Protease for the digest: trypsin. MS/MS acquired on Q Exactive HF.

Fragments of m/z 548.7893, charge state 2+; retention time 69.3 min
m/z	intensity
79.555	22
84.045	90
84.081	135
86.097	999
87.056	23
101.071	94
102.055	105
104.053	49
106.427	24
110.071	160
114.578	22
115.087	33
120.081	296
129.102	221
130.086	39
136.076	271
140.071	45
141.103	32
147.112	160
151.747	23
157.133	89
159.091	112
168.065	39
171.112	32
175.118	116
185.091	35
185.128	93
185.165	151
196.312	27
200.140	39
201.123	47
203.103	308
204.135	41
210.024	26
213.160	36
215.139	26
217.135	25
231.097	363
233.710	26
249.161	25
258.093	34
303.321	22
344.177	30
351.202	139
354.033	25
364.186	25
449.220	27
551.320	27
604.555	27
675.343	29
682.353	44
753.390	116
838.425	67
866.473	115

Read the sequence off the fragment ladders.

Given a precursor m/z of 548.7893 and a charge of 2+, the neutral mass equals 1095.564 Da.

y ions: C-terminus first, starting mass water plus a proton (19.018):
y1 147.112: +128.094 = K
y2 204.135: +57.023 = G
y3 351.202: +147.067 = F
y5 551.320: +200.118 = a gap (could be L/I + S, or T + V, in either order)
y6 682.353: +131.033 = M
y7 753.390: +71.037 = A
y8 866.473: +113.083 = L/I
Gap between the last y ion and the whole peptide (MH+): 230.10 = a gap (could be E + T, or M + V, in either order)

Beginning at a proton (1.007), read the b ions from the N-terminus:
b2 231.097: +230.090 = a gap (could be E + T, or M + V, in either order)
b3 344.177: +113.080 = L/I

What the steps support is [230.090]LAM[200.118]FGK; they leave the rest open. I and L are not distinguished.

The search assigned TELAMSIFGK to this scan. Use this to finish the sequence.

TE weighs 230.090, for the gap of 230.090.
SI weighs 200.116, for the gap of 200.118.
Its calculated mass is 1095.563 Da, and the precursor gives 1095.564.

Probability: 99%
Assigned peaks: 84.05 [immonium E-H2O]; 84.08 [immonium K-NH3]; 86.10 [immonium L/I]; 102.06 [immonium E]; 104.05 [immonium M]; 120.08 [immonium F]; 129.10 [y(1)-H2O]; 130.09 [y(1)-NH3]; 147.11 [y(1)]; 157.13 [internal-LA-CO]; 185.13 [internal-LA]; 201.12 [internal-SI]; 203.10 [a(2)]; 204.14 [y(2)]; 231.10 [b(2)]; 344.18 [b(3)]; 351.20 [y(3)]; 551.32 [y(5)]; 682.35 [y(6)]; 753.39 [y(7)]; 866.47 [y(8)]